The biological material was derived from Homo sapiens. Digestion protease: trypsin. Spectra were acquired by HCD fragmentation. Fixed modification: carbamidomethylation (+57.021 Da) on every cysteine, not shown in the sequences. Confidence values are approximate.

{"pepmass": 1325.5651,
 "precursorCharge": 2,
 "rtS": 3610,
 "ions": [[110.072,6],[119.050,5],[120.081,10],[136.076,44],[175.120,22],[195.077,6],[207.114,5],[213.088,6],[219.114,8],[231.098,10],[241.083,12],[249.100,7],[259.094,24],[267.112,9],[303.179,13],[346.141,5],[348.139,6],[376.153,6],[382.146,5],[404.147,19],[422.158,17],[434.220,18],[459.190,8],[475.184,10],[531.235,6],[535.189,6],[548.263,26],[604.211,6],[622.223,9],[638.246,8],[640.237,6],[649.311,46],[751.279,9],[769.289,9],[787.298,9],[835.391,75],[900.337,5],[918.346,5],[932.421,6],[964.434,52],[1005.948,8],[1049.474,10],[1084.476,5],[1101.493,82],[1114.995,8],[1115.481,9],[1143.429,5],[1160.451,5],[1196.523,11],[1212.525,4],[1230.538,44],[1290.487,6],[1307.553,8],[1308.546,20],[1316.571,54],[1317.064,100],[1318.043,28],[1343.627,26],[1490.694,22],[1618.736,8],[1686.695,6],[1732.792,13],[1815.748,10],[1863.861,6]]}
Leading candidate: EEYMSFMNQFLEHEWTNMQR [high]
Modified residues: none
Molecular formula: C116H164N30O36S3
Mass error: +2.6 ppm
Matched intensity: 85%
Cleavages seen: 18 of 19
Organism: Homo sapiens
Observed mass: 2649.116 Da
Marked peaks: y1 at 175.120; y2 at 303.179; y3 at 434.220; y4 at 548.263; y5 at 649.311; y6 at 835.391; y7 at 964.434; y8 at 1101.493; y9 at 1230.538; y10 at 1343.627; y11 at 1490.694; y12 at 1618.736; y13 at 1732.792; y14²⁺ at 932.421; y15²⁺ at 1005.948; y16²⁺ at 1049.474; y17²⁺ at 1114.995; y18²⁺ at 1196.523; b2 at 259.094; b3 at 422.158; b5 at 640.237; b6 at 787.298; b7 at 918.346; b9 at 1160.451; b13 at 1686.695; b14 at 1815.748; y4-NH3 at 531.235; y8-NH3 at 1084.476; y9-H2O at 1212.525; b2-H2O at 241.083; b3-H2O at 404.147; b4-H2O at 535.189; b5-H2O at 622.223; b6-H2O at 769.289; b7-H2O at 900.337; b10-NH3 at 1290.487; a2 at 231.098; prec-H2O²⁺ at 1316.571; prec-NH3²⁺ at 1317.064; int EH-H2O at 249.100; int EH at 267.112; int YMS at 382.146; immonium H at 110.072; immonium F at 120.081; immonium Y at 136.076